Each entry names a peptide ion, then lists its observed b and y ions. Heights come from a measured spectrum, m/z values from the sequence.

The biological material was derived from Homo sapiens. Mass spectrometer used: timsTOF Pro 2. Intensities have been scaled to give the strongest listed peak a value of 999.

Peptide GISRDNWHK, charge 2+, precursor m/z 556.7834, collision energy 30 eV
* 284.172 361 = y2
* 470.251 999 = y3
* 529.273 399 = b5
* 584.294 464 = y4
* 643.316 628 = b6
* 699.321 511 = y5
* 829.395 352 = b7
* 942.454 554 = y7
* 966.454 286 = b8

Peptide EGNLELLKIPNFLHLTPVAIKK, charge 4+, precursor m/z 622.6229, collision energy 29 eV
* 301.114 393 = b3
* 328.229 837 = y6 2+
* 388.292 537 = y3
* 459.329 312 = y4
* 503.824 506 = y9 2+
* 560.366 768 = y10 2+
* 611.346 450 = b11 2+
* 633.900 206 = y11 2+
* 655.450 999 = y6
* 690.922 537 = y12 2+
* 739.448 524 = y13 2+
* 756.498 456 = y7
* 769.409 893 = b7
* 795.990 912 = y14 2+
* 809.951 543 = b14 2+
* 869.582 412 = y8
* 897.504 418 = b8
* 917.017 69 = b16 2+
* 1006.641 337 = y9
* 1010.588 237 = b9
* 1107.138 506 = b20 2+
* 1119.725 144 = y10
* 1179.717 443 = y21 2+

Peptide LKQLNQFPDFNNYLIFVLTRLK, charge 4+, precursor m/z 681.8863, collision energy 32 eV
* 483.329 735 = b4
* 517.346 496 = y4
* 725.430 289 = b6
* 730.370 773 = b12 2+
* 747.446 691 = y12 2+
* 820.980 741 = y13 2+
* 872.499 452 = b7
* 876.567 603 = y7
* 878.493 578 = y14 2+
* 927.020 999 = y15 2+
* 989.651 283 = y8
* 1102.735 201 = y9

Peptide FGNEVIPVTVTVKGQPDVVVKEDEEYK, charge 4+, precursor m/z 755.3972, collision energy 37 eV
* 205.097 546 = b2
* 310.176 340 = y2
* 319.140 390 = b3
* 439.219 246 = y3
* 448.183 802 = b4
* 470.717 927 = y7 2+
* 520.251 551 = y8 2+
* 547.251 533 = b5
* 568.261 560 = y4
* 569.785 358 = y9 2+
* 619.319 609 = y10 2+
* 660.335 121 = b6
* 683.288 269 = y5
* 725.359 475 = y12 2+
* 757.388 421 = b7
* 812.331 291 = y6
* 817.899 999 = y14 2+
* 856.456 336 = b8
* 881.947 546 = y15 2+
* 931.481 578 = y16 2+
* 940.426 273 = y7
* 957.504 134 = b9
* 982.005 914 = y17 2+
* 1031.539 45 = y18 2+
* 1039.494 327 = y8
* 1056.572 399 = b10
* 1082.063 367 = y19 2+
* 1131.597 291 = y20 2+
* 1138.563 220 = y9
* 1180.123 466 = y21 2+
* 1237.631 116 = y10
* 1449.711 40 = y12

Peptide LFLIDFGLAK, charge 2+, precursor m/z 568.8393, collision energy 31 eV
* 261.160 719 = b2
* 331.234 234 = y3
* 374.244 317 = b3
* 388.255 142 = y4
* 535.324 400 = y5
* 650.351 924 = y6
* 763.435 434 = y7
* 876.519 999 = y8
* 1023.587 185 = y9

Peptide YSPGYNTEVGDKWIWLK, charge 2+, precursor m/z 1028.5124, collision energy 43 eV
* 446.276 643 = y3
* 568.240 999 = b5
* 873.535 825 = y6
* 1045.583 539 = y8
* 1144.651 930 = y9
* 1183.490 434 = b11
* 1273.694 356 = y10

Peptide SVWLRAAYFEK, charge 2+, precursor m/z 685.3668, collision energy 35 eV
* 423.224 171 = y3
* 657.324 962 = y5
* 713.409 574 = b6
* 728.361 999 = y6
* 784.446 403 = b7
* 884.462 552 = y7
* 947.510 686 = b8
* 997.547 425 = y8
* 1094.578 716 = b9
* 1183.626 515 = y9
* 1223.621 671 = b10